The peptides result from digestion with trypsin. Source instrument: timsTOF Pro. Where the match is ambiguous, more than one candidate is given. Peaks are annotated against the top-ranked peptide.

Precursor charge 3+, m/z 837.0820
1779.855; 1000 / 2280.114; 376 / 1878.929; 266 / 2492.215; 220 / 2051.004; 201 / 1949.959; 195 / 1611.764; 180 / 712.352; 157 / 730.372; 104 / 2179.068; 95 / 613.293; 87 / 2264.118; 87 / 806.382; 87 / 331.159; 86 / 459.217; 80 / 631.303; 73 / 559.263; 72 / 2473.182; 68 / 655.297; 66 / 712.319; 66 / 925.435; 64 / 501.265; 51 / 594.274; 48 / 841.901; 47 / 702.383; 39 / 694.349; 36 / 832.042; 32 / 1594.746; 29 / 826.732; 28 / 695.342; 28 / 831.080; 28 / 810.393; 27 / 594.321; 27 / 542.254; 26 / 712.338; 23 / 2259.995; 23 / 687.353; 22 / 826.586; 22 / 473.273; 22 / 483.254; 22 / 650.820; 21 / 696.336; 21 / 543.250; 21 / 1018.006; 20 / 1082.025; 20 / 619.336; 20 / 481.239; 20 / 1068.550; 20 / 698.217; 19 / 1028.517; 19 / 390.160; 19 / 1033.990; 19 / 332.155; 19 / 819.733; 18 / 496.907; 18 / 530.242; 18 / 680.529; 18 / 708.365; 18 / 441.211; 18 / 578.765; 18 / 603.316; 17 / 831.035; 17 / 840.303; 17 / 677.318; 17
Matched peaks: 655.297 -> y5 | 712.319 -> y6 | 925.435 -> y9 | 1611.764 -> y15 | 806.382 -> y15²⁺ | 841.901 -> y16²⁺ | 1779.855 -> y17 | 1878.929 -> y18 | 1949.959 -> y19 | 2051.004 -> y20 | 2179.068 -> y21 | 2280.114 -> y22 | 331.159 -> b3 | 459.217 -> b4 | 631.303 -> b6 | 730.372 -> b7 | 1594.746 -> y15-NH3 | 441.211 -> b4-H2O | 542.254 -> b5-H2O | 613.293 -> b6-H2O | 810.393 -> b8-NH3 | 831.080 -> prec-H2O³⁺ | 481.239 -> int(PAPTN) | 594.321 -> int(PAPTNL)
Possible sequences:
1. TQTQTAVPAPTNLNFGGVGPDHMR (prob. 0.90)
Mods: none; Theoretical neutral mass: 2508.2180 Da; Mass error: +2.5 ppm; Cleavages seen: 11 of 23